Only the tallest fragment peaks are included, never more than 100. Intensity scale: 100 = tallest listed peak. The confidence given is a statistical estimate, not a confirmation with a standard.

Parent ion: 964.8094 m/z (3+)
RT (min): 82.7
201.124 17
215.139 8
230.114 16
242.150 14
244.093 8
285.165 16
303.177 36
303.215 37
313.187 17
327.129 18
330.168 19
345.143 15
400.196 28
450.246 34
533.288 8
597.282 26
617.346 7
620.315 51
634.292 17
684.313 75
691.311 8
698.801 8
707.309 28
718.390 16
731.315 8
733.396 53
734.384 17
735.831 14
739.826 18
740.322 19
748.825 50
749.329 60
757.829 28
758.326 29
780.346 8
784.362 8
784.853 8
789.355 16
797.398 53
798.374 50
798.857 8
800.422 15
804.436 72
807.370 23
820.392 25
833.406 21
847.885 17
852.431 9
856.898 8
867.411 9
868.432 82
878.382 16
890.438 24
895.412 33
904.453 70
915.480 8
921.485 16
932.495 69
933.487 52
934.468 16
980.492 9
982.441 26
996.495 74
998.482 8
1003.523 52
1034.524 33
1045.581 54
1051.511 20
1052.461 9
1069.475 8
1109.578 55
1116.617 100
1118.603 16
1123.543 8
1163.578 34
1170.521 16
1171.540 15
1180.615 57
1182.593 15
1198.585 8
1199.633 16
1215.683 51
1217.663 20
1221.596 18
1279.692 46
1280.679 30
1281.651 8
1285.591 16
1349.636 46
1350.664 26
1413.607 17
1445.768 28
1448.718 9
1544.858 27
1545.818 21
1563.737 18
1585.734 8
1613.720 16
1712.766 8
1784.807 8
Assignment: QRN(deam)SFGGFSSTQDTVVALQALSM(ox)FGAR
Estimated confidence: 0.85
Close rivals: Q(deam)RNSFGGFSSTQDTVVALQALSM(ox)FGAR - 0.05
Modified residues: deamidation on N3 and oxidation on M23
Elemental formula: C124H194N36O42S
Monoisotopic mass: 2891.3872 Da
Precursor error: +6.6 ppm
Explained intensity: 62%
Bonds covered: 20 of 26
Measured neutral mass: 2891.406 Da
Annotated peaks (best match): 303.177: y(3) +GAR, 450.246: y(4) +F, 597.282: y(5) +M(ox), 684.313: y(6) +S, 797.398: y(7) +L, 868.432: y(8) +A, 996.495: y(9) +Q, 1109.578: y(10) +L, 1180.615: y(11) +A, 1279.692: y(12) +V, 285.165: b(2) +QR, 400.196: b(3) +N(deam), 634.292: b(5) +SF, 691.311: b(6) +G, 895.412: b(8) +GF, 982.441: b(9) +S, 1069.475: b(10) +S, 1170.521: b(11) +T, 1413.607: b(13) +QD, 707.309: b(13)^2, 757.829: b(14)^2 +T, 1613.720: b(15) +V, 807.370: b(15)^2, 1712.766: b(16) +V, 856.898: b(16)^2, 620.315: y(6)-64, 733.396: y(7)-64, 804.436: y(8)-64, 932.495: y(9)-64, 1045.581: y(10)-64, 1116.617: y(11)-64, 1163.578: y(11)-17, 1215.683: y(12)-64, 731.315: b(7)-17, 878.382: b(8)-17, 698.801: b(13)-17^2, 748.825: b(14)-18^2, 798.857: b(15)-17^2, 847.885: b(16)-18^2, 867.411: a(8), 1585.734: a(15), 201.124: int TV, 230.114: int TQ, 242.150: int LQ, 244.093: int QD, 313.187: int ALQ, 327.129: int TQD-18, 345.143: int TQD, 749.329: b(14)-18^2 iso1, 758.326: b(14)^2 iso1

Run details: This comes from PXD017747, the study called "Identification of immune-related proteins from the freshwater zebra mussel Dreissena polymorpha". In terms of species, the sample is from Dreissena polymorpha. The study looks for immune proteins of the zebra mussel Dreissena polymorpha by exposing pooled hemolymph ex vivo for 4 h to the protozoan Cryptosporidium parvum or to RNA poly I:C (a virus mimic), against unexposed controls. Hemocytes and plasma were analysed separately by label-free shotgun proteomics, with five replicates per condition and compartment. Digestion: trypsin. Mass spectrometer used: Q Exactive HF.